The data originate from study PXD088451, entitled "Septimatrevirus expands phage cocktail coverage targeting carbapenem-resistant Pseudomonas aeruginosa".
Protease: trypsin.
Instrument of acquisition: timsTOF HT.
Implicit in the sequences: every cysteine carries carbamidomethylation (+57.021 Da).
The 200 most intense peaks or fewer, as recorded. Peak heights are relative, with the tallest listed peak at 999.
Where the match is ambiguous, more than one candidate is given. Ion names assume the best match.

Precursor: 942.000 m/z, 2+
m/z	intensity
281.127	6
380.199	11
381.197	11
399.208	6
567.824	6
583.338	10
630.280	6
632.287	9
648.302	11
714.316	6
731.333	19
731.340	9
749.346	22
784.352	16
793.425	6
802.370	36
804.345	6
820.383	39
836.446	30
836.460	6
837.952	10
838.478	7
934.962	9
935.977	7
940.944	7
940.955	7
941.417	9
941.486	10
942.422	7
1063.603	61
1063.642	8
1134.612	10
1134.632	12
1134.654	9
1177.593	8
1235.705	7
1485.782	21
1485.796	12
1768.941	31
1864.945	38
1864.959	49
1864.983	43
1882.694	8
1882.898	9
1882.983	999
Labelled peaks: 281.127: b3-H2O, 380.199: b4-H2O, 567.824: y12 2+, 583.338: y5, 630.280: b6-H2O, 648.302: b6, 731.333: b7-H2O, 749.346: b7, 802.370: b8-H2O, 820.383: b8, 836.446: y17 2+, 838.478: y8, 1063.603: y11, 1134.632: y12, 1235.705: y13, 1485.782: y15, 1768.941: y18, 1882.983: prec
Leading candidate: NPSVSYTAPGAGVVSAIHR - 90%
Mods: none | Chemical formula: C82H131N25O26 | Backbone bonds with an ion: 8 of 18 | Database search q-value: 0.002 | Order not fixed by the main ion series: S3-V4, S5-Y6, P9-A11, G12-V14, S15-R19